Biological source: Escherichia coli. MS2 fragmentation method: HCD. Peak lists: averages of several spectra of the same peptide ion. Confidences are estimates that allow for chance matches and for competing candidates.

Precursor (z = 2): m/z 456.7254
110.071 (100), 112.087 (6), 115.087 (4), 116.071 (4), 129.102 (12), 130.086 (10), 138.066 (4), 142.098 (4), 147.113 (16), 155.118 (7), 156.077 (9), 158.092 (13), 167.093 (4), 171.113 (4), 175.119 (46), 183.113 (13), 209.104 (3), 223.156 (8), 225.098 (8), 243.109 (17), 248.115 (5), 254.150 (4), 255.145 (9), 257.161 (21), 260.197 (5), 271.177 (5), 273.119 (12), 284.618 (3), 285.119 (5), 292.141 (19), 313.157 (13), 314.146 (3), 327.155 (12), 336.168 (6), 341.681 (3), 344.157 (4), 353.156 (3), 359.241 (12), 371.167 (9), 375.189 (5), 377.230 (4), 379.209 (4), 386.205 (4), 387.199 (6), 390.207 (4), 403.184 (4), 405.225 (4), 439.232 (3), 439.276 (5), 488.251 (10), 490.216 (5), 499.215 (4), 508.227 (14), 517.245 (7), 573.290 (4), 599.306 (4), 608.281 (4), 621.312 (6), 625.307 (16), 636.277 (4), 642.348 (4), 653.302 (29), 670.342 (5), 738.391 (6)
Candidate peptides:
#1 PGHLHGAHS (0.99)
Modifications: none | Theoretical neutral mass: 911.4362 Da | Share of listed intensity explained: 35% | Backbone bonds with an ion: 5 of 8 | Protein match: D-amino acid dehydrogenase (dadA, P0A6J5) | Position in protein: 424-432
Fragment ions:
  243.11 y2
  314.15 y3
  371.17 y4
  508.23 y5
  621.31 y6
  292.14 b3
  405.23 b4
  599.31 b6
  670.34 b7
  225.10 y2-H2O
  353.16 y4-H2O
  490.22 y5-H2O
  377.23 a4
  642.35 a7
  379.21 internal LHGA
  403.18 internal HGAH
  110.07 imm. H